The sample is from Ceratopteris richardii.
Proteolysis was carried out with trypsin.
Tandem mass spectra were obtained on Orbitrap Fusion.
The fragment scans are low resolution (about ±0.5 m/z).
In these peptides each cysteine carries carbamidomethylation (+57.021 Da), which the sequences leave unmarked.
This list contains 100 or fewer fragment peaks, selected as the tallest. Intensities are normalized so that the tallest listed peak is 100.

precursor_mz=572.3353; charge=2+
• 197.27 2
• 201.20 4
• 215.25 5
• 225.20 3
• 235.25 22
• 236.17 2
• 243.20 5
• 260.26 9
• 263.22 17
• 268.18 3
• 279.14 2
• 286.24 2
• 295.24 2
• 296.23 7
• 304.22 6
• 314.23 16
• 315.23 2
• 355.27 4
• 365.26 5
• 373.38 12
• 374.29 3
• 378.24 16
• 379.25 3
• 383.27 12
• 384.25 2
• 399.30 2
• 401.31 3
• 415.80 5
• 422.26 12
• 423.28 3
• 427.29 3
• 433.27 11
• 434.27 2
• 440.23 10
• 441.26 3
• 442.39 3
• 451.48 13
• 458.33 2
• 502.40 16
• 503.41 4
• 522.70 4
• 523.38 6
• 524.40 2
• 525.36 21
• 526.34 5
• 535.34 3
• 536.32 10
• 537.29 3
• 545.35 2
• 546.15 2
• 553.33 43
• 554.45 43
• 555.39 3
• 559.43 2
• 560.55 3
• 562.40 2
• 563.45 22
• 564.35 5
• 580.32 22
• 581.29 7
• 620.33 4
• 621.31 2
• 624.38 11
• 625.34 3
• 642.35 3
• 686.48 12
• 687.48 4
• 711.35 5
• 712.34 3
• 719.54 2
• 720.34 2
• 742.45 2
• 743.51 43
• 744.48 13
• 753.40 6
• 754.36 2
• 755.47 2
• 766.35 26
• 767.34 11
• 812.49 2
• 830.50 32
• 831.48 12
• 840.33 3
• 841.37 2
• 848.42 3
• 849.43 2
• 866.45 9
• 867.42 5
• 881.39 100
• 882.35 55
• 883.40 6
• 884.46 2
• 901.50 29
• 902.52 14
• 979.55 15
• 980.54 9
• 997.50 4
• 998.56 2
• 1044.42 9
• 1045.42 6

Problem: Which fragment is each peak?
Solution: 215.25 [a2], 225.20 [b2-18], 260.26 [y2], 286.24 [a3], 296.23 [b3-18], 314.23 [b3], 355.27 [y3-18], 373.38 [y3], 374.29 [y3 iso1], 383.27 [b4-18], 401.31 [b4], 415.80 [y8^2+], 440.23 [b5-18], 441.26 [b5-18 iso1], 451.48 [y9^2+], 458.33 [b5], 502.40 [y4], 503.41 [y4 iso1], 553.33 [b6-18], 563.45 [precursor-18^2+], 624.38 [b7-18], 625.34 [b7-18 iso1], 642.35 [b7], 686.48 [y6], 687.48 [y6 iso1], 743.51 [y7], 744.48 [y7 iso1], 753.40 [b8-18], 754.36 [b8-18 iso1], 812.49 [y8-18], 830.50 [y8], 831.48 [y8 iso1], 866.45 [b9-18], 867.42 [b9-18 iso1], 901.50 [y9], 902.52 [y9 iso1], 979.55 [b10-18], 980.54 [b10-18 iso1], 997.50 [b10], 998.56 [b10 iso1]

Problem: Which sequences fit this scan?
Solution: ELASGIAEIIK (99%)

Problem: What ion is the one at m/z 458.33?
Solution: The ion b5 gives the peak at m/z 458.33; it corresponds to the first 5 residues (ELASG), charge 1+.

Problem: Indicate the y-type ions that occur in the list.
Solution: y2, y3, y4, y6, y7, y8 and y9.

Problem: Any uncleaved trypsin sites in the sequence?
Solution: None were missed.

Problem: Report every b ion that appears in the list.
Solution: b3, b4, b5, b7 and b10.